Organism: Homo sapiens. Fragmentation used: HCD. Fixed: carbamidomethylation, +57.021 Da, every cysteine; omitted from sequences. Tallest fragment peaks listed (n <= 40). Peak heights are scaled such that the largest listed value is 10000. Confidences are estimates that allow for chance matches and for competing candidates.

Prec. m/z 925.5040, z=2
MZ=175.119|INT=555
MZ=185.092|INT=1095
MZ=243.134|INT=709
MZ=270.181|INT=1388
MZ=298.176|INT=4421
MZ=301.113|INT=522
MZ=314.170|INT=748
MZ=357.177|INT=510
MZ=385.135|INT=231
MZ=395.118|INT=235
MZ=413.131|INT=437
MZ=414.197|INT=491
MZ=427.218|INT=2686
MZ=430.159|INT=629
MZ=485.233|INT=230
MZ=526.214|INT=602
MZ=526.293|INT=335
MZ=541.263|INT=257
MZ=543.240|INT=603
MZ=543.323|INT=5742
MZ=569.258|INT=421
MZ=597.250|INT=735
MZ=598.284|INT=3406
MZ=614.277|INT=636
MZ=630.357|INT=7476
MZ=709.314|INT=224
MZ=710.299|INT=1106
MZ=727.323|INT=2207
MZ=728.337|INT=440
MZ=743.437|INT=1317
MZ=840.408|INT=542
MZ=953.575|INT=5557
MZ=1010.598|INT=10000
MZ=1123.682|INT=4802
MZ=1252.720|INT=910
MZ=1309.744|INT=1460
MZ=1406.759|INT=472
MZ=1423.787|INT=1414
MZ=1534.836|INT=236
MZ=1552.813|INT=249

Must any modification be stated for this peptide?
Yes, the peptide has acetylation on the N-terminus.

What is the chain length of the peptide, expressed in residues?
18 amino acid residues.

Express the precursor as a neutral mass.
It comes to 1848.993 Da, via (m/z − 1.00728) × 2.

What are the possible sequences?
[Acetyl]-AALENGELGPLLSPGTLR
Reliability: 99%

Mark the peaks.
m/z 175.119: y1
m/z 185.092: b2
m/z 243.134: internal LE
m/z 270.181: a3
m/z 298.176: b3
m/z 301.113: internal ENG
m/z 314.170: internal ALE
m/z 357.177: internal LEN
m/z 414.197: internal LENG
m/z 427.218: b4
m/z 430.159: internal ENGE
m/z 526.293: y5-NH3
m/z 541.263: b5
m/z 543.323: y5
m/z 598.284: b6
m/z 630.357: y6
m/z 709.314: b7-H2O
m/z 710.299: b7-NH3
m/z 727.323: b7
m/z 743.437: y7
m/z 840.408: b8
m/z 953.575: y9
m/z 1010.598: y10
m/z 1123.682: y11
m/z 1252.720: y12
m/z 1309.744: y13
m/z 1406.759: y14-NH3
m/z 1423.787: y14

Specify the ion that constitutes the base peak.
Ion: y10. m/z: 1010.598. Corresponds to the last 10 residues (GPLLSPGTLR), charge 1+.